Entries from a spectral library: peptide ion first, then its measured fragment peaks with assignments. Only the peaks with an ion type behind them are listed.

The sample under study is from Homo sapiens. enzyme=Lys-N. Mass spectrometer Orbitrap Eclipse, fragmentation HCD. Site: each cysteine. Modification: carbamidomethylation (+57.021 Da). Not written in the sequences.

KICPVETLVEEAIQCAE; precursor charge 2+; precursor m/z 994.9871
133.043 11 imm. C(cam)
148.060 9 y1
204.080 17 internal-CA-CO
219.097 21 y2
232.075 38 internal-CA
242.150 10 internal-IQ
242.186 11 b2
259.093 10 internal-EE
289.096 23 internal-QC
326.172 10 internal-PVE
330.128 8 internal-EEA
360.133 13 internal-QCA
361.117 14 y3-H2O
379.127 54 y3
429.194 7 internal-VEEA
471.259 12 b8 2+
473.218 7 internal-AIQC
489.174 45 y4-H2O
507.188 30 y4
520.790 26 b9 2+
540.304 8 internal-PVETL
585.315 30 b10 2+
598.336 12 b5
639.373 13 internal-PVETLV
649.835 55 b11 2+
676.348 10 b12-H2O 2+
685.352 33 b12 2+
727.379 22 b6
828.421 16 b7
885.942 10 b15 2+
913.511 12 a8
923.504 11 b8-H2O
941.507 42 b8
1040.580 64 b9
1169.613 40 b10
1298.663 34 b11
1351.701 15 b12-H2O
1369.702 100 b12
1454.790 12 a13
1464.784 10 b13-H2O
1482.780 59 b13
1610.845 18 b14
Posterior probability: 0.99